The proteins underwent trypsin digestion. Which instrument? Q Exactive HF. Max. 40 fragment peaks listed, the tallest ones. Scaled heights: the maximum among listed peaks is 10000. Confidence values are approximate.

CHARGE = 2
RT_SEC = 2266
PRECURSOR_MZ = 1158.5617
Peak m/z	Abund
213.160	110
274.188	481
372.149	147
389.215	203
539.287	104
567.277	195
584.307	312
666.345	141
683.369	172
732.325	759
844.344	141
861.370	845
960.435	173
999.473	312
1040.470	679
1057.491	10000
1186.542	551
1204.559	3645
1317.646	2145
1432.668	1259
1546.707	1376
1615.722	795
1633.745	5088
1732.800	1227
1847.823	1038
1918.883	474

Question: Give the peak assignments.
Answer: {"274.188": "y2 +VR", "389.215": "y3 +D", "732.325": "y6 +NND", "861.370": "y7 +E", "960.435": "y8 +V", "1057.491": "y9 +P", "1204.559": "y10 +F", "1317.646": "y11 +L", "1432.668": "y12 +D", "1546.707": "y13 +N", "1633.745": "y14 +S", "1732.800": "y15 +V", "1847.823": "y16 +D", "1918.883": "y17 +A", "213.160": "b2 +VL", "584.307": "b6", "683.369": "b7 +V", "999.473": "b10 +SND", "844.344": "y7-NH3", "1040.470": "y9-NH3", "1186.542": "y10-H2O", "1615.722": "y14-H2O", "567.277": "b6-NH3", "666.345": "b7-NH3", "372.149": "internal-ANAD"}

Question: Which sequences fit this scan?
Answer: VLANADVSNDLFPVENNDDVR
Match confidence: firm

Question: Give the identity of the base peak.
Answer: m/z 1057.491 is due to y9, that is, the last 9 residues (PVENNDDVR), charge 1+.

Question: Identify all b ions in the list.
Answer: b2, b6, b7 and b10.

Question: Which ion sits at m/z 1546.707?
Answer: At m/z 1546.707 the ion is y13, which denotes the last 13 residues (NDLFPVENNDDVR), charge 1+.